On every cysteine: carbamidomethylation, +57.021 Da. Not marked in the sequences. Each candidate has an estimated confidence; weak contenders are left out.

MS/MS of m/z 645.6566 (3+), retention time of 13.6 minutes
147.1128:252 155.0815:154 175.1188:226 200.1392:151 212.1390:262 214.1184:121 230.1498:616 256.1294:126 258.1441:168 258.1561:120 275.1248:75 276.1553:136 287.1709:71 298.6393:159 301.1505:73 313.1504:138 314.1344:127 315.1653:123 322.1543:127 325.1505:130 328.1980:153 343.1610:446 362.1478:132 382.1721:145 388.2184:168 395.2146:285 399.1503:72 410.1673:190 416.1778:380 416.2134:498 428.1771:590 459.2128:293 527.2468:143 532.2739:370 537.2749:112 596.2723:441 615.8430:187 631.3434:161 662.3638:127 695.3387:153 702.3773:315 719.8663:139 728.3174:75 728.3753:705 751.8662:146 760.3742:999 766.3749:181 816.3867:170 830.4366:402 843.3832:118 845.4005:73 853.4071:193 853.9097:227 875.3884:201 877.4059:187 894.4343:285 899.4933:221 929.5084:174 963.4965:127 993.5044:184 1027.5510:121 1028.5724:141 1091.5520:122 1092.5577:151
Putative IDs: {"TKGEPGTGDVVQAVHHM(+15.99)R": 0.99}
Mods: oxidation on M17 | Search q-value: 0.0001 | Protein: Pyridoxal 5'-phosphate synthase subunit PdxS (pdxS, C7GBJ9) | Taxon: Roseburia intestinalis | Precursor neutral mass: 1933.948 Da
Assigned peaks:
y1	175.12
b2-H2O	212.14
b2	230.15
int PGT	256.13
y2-CH4SO	258.16
b3	287.17
y4^2	298.64
int PGTG	313.15
int KGE	315.17
y2	322.15
a4	388.22
y3-CH4SO	395.21
b4	416.21
int PGTGD	428.18
y3	459.21
int PGTGDV	527.25
y4-CH4SO	532.27
y4	596.27
y5-CH4SO	631.34
y5	695.34
y6-CH4SO	702.38
y14-CH4SO^2	728.38
y14-NH3^2	751.87
y14^2	760.37
y6	766.37
y15-NH3^2	816.39
y7-CH4SO	830.44
b9	843.38
y16^2	853.41
y16^2 iso1	853.91
y7-NH3	877.41
y7	894.43
y8-CH4SO	929.51
y8	993.50
y9-CH4SO	1028.57

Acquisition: organism=Roseburia intestinalis L1-82. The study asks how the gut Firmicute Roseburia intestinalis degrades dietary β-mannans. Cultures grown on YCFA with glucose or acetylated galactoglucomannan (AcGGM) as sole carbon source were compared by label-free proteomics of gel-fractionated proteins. The sample: strain: L1-82; genome: PRJNA30005; medium: YCFA with 0.5% glucose; time: mid-exponential phase. enzyme=trypsin. How were the spectra acquired? On Q Exactive, using HCD.